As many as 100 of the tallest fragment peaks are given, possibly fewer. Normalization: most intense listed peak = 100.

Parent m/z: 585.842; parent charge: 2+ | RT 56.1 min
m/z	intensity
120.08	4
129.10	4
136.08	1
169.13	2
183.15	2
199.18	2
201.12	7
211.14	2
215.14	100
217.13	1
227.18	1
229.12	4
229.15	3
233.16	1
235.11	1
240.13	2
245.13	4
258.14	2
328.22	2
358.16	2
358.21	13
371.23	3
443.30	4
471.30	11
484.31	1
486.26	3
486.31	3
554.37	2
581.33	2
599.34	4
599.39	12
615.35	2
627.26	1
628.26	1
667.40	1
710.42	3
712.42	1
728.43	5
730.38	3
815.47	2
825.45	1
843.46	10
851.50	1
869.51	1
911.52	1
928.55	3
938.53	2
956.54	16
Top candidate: DLEKPFLLPV [0.99]
Modified residues: none; Matched intensity: 79%; Backbone bonds with an ion: 6 of 9; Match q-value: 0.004; Protein: Elongation factor Tu, mitochondrial (TUFM, P49411); Protein positions: 256-265; Order not shown by the fragments: D1-L2, P5-F6, P9-V10
Peaks accounted for: y(2) = 215.14; b(8) = 956.54; int(PFL) = 358.21; int(PFLL) = 471.30; b(7) = 843.46; a(2) = 201.12; imm. F = 120.08; int(PF) = 245.13; b(2) = 229.12; a(8) = 928.55; int(LEK) = 371.23; int(KPFL) = 486.31; b(6) = 730.38; b(4) = 486.26; b(3) = 358.16; y(3) = 328.22; int(LP) = 211.14; int(EK-H2O) = 240.13; b(8)-H2O = 938.53; int(EK) = 258.14; int(LL-CO) = 199.18; a(7) = 815.47; int(LP-CO) = 183.15; int(PF-CO) = 217.13; int(LL) = 227.18; b(7)-H2O = 825.45

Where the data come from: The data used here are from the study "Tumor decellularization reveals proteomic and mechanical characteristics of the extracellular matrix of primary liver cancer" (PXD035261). In terms of species, the sample is from Homo sapiens. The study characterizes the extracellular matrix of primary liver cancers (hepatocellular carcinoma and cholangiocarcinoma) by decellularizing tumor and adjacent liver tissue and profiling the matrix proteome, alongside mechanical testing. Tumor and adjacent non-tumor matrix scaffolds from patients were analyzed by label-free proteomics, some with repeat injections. The protease here was trypsin. Run on Orbitrap Fusion Lumos, fragmented with HCD.